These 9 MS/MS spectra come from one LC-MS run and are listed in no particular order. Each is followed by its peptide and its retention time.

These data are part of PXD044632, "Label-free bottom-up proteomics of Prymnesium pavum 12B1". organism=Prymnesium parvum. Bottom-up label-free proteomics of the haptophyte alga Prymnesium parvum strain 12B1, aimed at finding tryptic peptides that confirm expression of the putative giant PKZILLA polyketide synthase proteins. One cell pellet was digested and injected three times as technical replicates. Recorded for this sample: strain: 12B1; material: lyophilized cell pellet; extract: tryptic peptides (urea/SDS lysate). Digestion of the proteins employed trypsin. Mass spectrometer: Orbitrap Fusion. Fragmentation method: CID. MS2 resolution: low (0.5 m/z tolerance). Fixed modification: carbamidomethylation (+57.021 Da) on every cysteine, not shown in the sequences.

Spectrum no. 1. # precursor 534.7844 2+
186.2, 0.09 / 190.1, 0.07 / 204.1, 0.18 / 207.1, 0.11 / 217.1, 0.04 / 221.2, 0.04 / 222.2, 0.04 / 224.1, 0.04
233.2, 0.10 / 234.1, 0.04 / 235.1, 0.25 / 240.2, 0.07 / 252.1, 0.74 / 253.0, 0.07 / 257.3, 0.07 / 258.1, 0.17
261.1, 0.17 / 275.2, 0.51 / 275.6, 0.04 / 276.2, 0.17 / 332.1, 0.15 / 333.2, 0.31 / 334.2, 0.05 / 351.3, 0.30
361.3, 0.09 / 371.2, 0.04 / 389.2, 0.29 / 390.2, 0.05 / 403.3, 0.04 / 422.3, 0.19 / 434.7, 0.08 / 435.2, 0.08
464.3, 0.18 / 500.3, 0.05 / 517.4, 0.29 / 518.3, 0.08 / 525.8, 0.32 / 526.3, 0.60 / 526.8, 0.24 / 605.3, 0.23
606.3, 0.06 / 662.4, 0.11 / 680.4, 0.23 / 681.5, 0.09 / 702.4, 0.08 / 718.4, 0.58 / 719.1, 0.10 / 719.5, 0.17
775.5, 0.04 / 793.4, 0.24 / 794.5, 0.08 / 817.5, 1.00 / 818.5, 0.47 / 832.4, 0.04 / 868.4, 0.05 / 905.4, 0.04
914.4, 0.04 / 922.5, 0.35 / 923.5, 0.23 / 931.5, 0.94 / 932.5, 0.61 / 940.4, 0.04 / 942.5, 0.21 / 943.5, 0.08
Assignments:
276.2 → y2 +EK
389.2 → y3 +I
605.3 → y5 +SE
718.4 → y6 +L
817.5 → y7 +V
931.5 → y8 +N
252.1 → b2 +HN
351.3 → b3 +V
464.3 → b4 +L
680.4 → b6 +SE
793.4 → b7 +I
922.5 → b8 +E
258.1 → y2-18
371.2 → y3-18
500.3 → y4-18
914.4 → y8-17
235.1 → b2-17
333.2 → b3-18
662.4 → b6-18
775.5 → b7-18
905.4 → b8-17
224.1 → a2
525.8 → p-18^2
390.2 → y3 iso1
606.3 → y5 iso1
681.5 → b6 iso1
794.5 → b7 iso1
818.5 → y7 iso1
923.5 → b8 iso1
932.5 → y8 iso1
First choice: HNVLSEIEK
Chance of being right: 99%
RT: 44.0 min

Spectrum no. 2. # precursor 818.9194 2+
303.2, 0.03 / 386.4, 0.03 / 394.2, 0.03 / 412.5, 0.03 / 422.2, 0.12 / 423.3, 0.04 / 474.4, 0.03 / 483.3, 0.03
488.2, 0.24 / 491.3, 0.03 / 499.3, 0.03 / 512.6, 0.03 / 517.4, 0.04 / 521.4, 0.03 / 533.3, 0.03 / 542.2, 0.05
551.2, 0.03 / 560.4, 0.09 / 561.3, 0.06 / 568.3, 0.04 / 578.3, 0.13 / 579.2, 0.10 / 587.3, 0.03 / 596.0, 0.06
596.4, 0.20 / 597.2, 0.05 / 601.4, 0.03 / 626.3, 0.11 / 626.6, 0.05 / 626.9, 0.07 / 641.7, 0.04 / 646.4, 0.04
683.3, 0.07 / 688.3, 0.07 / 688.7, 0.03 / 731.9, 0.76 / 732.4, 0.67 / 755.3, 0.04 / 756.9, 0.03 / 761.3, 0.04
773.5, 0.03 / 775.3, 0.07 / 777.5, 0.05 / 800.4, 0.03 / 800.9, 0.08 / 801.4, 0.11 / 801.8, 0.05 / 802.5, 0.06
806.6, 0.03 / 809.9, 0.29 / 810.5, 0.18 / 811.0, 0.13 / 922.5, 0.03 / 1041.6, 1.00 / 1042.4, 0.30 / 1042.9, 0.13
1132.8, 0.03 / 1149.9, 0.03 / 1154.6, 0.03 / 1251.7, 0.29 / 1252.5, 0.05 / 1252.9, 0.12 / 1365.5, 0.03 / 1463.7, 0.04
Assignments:
488.2 → y4
587.3 → y5 +V
688.3 → y6 +T
1041.6 → y9 +PQQ
521.4 → y9^2
1154.6 → y10 +L
1251.7 → y11 +P
626.3 → y11^2
683.3 → y12^2 +N
731.9 → y13^2 +P
483.3 → b5
596.4 → b6 +L
578.3 → b6-18
568.3 → a6
809.9 → p-18^2
597.2 → b6 iso1
1042.4 → y9 iso1
1252.5 → y11 iso1
First choice: SSPNPLPQQTVAQNR
Chance of being right: 99%
RT: 44.9 min

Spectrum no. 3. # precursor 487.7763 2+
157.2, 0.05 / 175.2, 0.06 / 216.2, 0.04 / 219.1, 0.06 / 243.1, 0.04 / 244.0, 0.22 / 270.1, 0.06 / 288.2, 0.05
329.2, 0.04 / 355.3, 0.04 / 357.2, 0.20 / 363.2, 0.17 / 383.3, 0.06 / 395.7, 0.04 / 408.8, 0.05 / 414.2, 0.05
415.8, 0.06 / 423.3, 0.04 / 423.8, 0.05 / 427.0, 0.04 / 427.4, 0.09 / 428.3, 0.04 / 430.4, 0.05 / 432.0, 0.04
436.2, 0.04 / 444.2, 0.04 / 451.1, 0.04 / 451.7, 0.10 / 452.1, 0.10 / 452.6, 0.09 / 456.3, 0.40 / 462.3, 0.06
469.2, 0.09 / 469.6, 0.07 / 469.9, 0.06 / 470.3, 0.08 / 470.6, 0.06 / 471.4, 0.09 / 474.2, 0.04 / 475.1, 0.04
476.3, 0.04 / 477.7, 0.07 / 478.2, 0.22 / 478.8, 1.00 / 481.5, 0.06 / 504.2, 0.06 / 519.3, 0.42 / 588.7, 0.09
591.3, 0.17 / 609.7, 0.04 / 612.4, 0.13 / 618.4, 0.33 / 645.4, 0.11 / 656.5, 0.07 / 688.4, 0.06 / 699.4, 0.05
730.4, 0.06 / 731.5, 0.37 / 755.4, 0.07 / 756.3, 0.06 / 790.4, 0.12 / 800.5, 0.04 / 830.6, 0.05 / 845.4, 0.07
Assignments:
363.2 → y3 +SEK
462.3 → y4 +V
519.3 → y5 +G
618.4 → y6 +V
731.5 → y7 +L
830.6 → y8 +V
244.0 → b3 +SGV
357.2 → b4 +L
456.3 → b5 +V
612.4 → b7 +GV
699.4 → b8 +S
216.2 → a3
329.2 → a4
478.8 → p-18^2
First choice: SGVLVGVSEK
Chance of being right: 99%
RT: 43.0 min

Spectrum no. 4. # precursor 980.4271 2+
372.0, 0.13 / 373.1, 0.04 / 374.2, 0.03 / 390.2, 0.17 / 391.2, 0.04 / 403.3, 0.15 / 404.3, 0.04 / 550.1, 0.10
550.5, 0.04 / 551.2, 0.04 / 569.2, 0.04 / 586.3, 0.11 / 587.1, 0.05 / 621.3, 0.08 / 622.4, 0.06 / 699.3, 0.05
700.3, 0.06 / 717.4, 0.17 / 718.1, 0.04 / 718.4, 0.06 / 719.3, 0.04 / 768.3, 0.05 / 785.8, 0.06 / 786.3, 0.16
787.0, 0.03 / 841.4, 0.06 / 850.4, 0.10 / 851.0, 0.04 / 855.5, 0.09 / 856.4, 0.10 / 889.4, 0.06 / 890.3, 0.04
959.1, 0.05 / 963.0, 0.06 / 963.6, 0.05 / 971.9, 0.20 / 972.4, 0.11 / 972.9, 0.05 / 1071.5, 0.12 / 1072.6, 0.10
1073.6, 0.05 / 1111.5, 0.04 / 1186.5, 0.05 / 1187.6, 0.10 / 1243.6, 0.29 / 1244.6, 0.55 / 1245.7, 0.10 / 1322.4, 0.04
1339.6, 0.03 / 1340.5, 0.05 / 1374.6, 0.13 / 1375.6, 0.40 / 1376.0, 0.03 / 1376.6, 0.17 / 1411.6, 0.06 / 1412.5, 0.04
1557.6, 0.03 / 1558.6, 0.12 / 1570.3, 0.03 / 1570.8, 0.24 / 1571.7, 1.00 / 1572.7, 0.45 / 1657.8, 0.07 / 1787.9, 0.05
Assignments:
403.3 → y3 +VER
550.1 → y4 +F
621.3 → y5 +A
768.3 → y6 +F
855.5 → y7 +S
1071.5 → y9 +SE
1186.5 → y10 +D
1243.6 → y11 +G
1374.6 → y12 +M
1570.8 → y14 +PV
786.3 → y14^2
850.4 → y15^2 +Q
390.2 → b3 +CTQ
586.3 → b5 +PV
717.4 → b6 +M
889.4 → b8 +GD
1339.6 → b12
1557.6 → b14 +AF
372.0 → b3-18
569.2 → b5-17
699.3 → b6-18
700.3 → b6-17
391.2 → b3 iso1
404.3 → y3 iso1
587.1 → b5 iso1
890.3 → b8 iso1
1072.6 → y9 iso1
First choice: CTQPVMGDSESFAFVER
Chance of being right: 99%
RT: 88.7 min

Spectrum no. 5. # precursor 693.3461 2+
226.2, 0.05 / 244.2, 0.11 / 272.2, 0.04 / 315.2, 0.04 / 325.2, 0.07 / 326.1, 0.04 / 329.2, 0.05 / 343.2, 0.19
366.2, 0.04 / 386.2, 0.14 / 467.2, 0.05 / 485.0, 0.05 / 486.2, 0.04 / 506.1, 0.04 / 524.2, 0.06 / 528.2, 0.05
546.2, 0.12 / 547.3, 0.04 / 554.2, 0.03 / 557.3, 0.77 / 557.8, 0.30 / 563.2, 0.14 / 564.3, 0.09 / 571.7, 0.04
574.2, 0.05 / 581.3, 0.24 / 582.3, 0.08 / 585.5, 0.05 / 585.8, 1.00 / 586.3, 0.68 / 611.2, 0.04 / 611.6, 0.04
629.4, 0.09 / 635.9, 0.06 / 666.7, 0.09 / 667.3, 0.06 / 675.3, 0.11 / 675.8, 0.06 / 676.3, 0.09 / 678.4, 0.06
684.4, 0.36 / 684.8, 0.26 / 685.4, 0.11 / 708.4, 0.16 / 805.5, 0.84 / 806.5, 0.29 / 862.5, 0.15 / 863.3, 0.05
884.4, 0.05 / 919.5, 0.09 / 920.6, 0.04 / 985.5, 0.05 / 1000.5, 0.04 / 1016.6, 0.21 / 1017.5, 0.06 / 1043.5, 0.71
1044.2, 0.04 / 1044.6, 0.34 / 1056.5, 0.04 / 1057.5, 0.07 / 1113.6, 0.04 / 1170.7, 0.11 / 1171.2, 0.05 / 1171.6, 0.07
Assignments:
272.2 → y2 +PR
329.2 → y3 +G
386.2 → y4 +G
611.2 → y6 +PQ
708.4 → y7 +P
805.5 → y8 +P
862.5 → y9 +G
919.5 → y10 +G
1016.6 → y11 +P
1113.6 → y12 +P
557.3 → y12^2
1170.7 → y13 +G
585.8 → y13^2
467.2 → b5
524.2 → b6 +G
581.3 → b7 +G
678.4 → b8 +P
1000.5 → b11 +PPQ
1057.5 → b12 +G
563.2 → b7-18
684.4 → p-18^2
582.3 → b7 iso1
806.5 → y8 iso1
863.3 → y9 iso1
920.6 → y10 iso1
1017.5 → y11 iso1
First choice: SQGPPGGPPPQGGPR
Chance of being right: 99%
RT: 27.7 min

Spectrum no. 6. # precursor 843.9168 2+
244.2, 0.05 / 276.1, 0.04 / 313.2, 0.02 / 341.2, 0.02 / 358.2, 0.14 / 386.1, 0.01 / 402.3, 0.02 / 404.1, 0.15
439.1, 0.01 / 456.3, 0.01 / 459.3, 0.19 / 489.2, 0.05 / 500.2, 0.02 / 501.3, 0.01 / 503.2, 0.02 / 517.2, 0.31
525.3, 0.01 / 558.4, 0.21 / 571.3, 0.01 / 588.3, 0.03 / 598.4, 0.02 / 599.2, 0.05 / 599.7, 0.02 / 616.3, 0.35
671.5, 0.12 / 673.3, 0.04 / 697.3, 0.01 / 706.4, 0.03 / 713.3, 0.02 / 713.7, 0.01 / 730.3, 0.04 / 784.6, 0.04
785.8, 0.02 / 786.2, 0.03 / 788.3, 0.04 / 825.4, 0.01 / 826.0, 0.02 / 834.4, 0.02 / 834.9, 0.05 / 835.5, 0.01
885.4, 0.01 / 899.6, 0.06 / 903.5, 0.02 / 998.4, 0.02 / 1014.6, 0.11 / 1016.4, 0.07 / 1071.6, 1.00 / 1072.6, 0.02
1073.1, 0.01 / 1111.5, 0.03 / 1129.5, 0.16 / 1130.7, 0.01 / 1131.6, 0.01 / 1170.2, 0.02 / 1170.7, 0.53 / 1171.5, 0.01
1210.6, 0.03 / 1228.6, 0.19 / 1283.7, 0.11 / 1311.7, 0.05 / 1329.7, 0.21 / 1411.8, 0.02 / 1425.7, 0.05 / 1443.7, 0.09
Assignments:
244.2 → y2 +PK
358.2 → y3 +N
459.3 → y4 +T
558.4 → y5 +V
671.5 → y6 +L
784.6 → y7 +L
899.6 → y8 +D
1014.6 → y9 +D
1071.6 → y10 +G
1170.7 → y11 +V
1283.7 → y12 +I
1411.8 → y13 +Q
706.4 → y13^2
276.1 → b2 +DC
404.1 → b3 +Q
517.2 → b4 +I
616.3 → b5 +V
673.3 → b6 +G
788.3 → b7 +D
1016.4 → b9 +DL
1129.5 → b10 +L
1228.6 → b11 +V
1329.7 → b12 +T
1443.7 → b13 +N
500.2 → b4-17
598.4 → b5-18
599.2 → b5-17
885.4 → b8-18
998.4 → b9-18
1111.5 → b10-18
1210.6 → b11-18
1311.7 → b12-18
1425.7 → b13-18
489.2 → a4
588.3 → a5
834.9 → p-18^2
1072.6 → y10 iso1
1130.7 → b10 iso1
1171.5 → y11 iso1
First choice: DCQIVGDDLLVTNPK
Chance of being right: 99%
RT: 84.9 min

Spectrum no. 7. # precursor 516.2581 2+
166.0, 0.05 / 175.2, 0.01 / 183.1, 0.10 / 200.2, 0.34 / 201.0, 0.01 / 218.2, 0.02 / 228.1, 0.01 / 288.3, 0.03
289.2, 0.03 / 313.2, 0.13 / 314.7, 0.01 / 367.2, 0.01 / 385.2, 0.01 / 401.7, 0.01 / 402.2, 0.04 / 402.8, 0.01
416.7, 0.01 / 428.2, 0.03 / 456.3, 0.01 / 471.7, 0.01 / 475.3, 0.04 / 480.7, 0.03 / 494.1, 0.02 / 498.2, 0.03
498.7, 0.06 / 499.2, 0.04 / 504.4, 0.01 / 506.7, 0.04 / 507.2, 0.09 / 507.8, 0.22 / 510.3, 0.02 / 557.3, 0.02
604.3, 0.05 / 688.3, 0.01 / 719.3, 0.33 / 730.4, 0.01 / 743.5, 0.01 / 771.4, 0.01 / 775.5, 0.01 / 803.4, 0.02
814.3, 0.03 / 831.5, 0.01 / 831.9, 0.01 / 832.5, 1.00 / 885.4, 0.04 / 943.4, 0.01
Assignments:
218.2 → y2 +AK
289.2 → y3 +A
475.3 → y4 +W
604.3 → y5 +E
719.3 → y6 +D
832.5 → y7 +L
480.7 → y8^2 +Q
313.2 → b3 +AQL
428.2 → b4 +D
557.3 → b5 +E
814.3 → b7 +WA
885.4 → b8 +A
183.1 → b2-17
200.2 → b2 or y2-18
507.2 → p-18^2
First choice: AQLDEWAAK
Chance of being right: 99%
RT: 54.0 min

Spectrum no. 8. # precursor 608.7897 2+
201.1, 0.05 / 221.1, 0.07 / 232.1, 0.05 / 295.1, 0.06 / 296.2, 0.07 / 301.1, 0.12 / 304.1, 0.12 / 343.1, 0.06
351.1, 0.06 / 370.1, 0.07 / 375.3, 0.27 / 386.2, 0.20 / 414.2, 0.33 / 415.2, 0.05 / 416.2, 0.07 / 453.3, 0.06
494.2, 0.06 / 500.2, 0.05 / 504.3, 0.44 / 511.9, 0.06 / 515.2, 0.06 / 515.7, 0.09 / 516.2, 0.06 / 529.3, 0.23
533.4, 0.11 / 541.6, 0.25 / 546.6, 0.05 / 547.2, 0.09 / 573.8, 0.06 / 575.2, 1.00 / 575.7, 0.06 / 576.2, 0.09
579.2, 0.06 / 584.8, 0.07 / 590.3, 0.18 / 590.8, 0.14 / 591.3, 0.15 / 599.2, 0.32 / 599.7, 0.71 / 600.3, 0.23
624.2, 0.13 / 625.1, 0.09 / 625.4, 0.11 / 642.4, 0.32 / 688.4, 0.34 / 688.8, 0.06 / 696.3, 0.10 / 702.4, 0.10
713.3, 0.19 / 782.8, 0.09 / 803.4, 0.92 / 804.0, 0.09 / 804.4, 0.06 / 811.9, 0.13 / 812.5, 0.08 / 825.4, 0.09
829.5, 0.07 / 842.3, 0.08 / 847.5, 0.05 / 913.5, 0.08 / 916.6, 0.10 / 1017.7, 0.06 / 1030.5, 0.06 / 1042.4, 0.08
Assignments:
304.1 → y2 +ER
375.3 → y3 +A
504.3 → y4 +E
575.2 → y5 +A
688.4 → y6 +I
803.4 → y7 +D
916.6 → y8 +L
1030.5 → y9 +N
515.7 → y9^2
301.1 → b3 +ADN
414.2 → b4 +L
529.3 → b5 +D
642.4 → b6 +I
713.3 → b7 +A
842.3 → b8 +E
913.5 → b9 +A
1042.4 → b10 +E
696.3 → b7-17
825.4 → b8-17
386.2 → a4
599.7 → p-18^2
415.2 → b4 iso1
First choice: ADNLDIAEAER
Chance of being right: 99%
RT: 54.1 min

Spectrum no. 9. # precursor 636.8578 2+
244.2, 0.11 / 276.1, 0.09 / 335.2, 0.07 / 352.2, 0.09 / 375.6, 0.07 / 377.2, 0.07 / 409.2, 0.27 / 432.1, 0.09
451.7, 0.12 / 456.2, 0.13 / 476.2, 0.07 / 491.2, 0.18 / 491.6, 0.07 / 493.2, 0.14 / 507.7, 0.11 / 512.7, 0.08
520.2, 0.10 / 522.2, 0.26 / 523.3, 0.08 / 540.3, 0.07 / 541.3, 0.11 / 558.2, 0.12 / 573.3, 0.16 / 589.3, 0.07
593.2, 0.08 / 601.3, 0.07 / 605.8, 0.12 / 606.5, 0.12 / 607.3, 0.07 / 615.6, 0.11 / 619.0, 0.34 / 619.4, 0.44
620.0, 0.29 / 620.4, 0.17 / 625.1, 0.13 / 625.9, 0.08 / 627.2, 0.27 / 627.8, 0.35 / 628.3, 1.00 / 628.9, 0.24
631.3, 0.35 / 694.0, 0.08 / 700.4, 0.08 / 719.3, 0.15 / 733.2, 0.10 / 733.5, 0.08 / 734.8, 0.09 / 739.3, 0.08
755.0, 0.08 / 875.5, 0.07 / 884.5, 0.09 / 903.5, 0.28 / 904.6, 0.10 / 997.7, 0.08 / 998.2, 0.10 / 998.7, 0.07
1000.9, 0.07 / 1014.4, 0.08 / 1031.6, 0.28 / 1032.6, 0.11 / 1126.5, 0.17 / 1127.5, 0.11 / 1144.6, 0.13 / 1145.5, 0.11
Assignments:
276.1 → y2 +EK
619.4 → y5 +ETL
733.5 → y6 +N
903.5 → y8 +GI
1031.6 → y9 +Q
1144.6 → y10 +L
540.3 → b5
884.5 → b8 +NET
997.7 → b9 +L
601.3 → y5-18
352.2 → b3-18
409.2 → b4-18
522.2 → b5-18
628.3 → p-18^2
904.6 → y8 iso1
1032.6 → y9 iso1
1145.5 → y10 iso1
First choice: KLQGINETLEK
Chance of being right: 99%
RT: 39.9 min